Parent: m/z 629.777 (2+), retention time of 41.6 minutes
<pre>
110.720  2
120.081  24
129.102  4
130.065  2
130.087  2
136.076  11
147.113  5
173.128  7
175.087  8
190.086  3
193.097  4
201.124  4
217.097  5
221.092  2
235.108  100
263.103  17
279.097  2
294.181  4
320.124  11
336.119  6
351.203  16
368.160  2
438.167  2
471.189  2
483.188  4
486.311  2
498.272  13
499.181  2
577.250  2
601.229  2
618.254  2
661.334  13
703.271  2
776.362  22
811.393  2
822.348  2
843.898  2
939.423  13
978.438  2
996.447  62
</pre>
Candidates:
1. DFGYDYFGFK: very high, 99%
PTMs: none | Chemical formula: C63H75N11O17 | Matched intensity: 87% | Bond coverage: 8 of 9 | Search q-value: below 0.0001 | Source protein: Ribonucleoside-diphosphate reductase (Celly_1670, F0RAT8) | Neutral mass: 1257.539 Da | Order taken from the database: D1-F2
Peak identities:
<pre>
110.720  2 = unknown
120.081  24 = imm. F
129.102  4 = y(1)-H2O
130.065  2 = unknown
130.087  2 = y(1)-NH3
136.076  11 = imm. Y
147.113  5 = y(1)
173.128  7 = unknown
175.087  8 = unknown
190.086  3 = unknown
193.097  4 = internal GY-CO
201.124  4 = unknown
217.097  5 = unknown
221.092  2 = internal GY
235.108  100 = a(2)
263.103  17 = b(2)
279.097  2 = internal YD
294.181  4 = y(2)
320.124  11 = b(3)
336.119  6 = internal GYD
351.203  16 = y(3)
368.160  2 = internal FGY
438.167  2 = unknown
471.189  2 = unknown
483.188  4 = b(4)
486.311  2 = unknown
498.272  13 = y(4)
499.181  2 = internal GYDY
577.250  2 = unknown
601.229  2 = unknown
618.254  2 = unknown
661.334  13 = y(5)
703.271  2 = unknown
776.362  22 = y(6)
811.393  2 = unknown
822.348  2 = unknown
843.898  2 = unknown
939.423  13 = y(7)
978.438  2 = y(8)-H2O
996.447  62 = y(8)
</pre>

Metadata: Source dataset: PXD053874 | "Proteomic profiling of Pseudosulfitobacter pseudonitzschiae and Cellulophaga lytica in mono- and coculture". The study's record names Cellulophaga lytica and Pseudosulfitobacter pseudonitzschiae. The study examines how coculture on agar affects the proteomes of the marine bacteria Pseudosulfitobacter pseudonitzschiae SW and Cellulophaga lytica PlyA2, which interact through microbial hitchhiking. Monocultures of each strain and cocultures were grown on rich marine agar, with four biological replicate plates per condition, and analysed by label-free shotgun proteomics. Conditions of this sample: material: cells from agar colonies; medium: RMAR agar (1.2% agar). The peptides come from proteins digested with trypsin. Spectra from Orbitrap Exploris 480, fragmentation method HCD.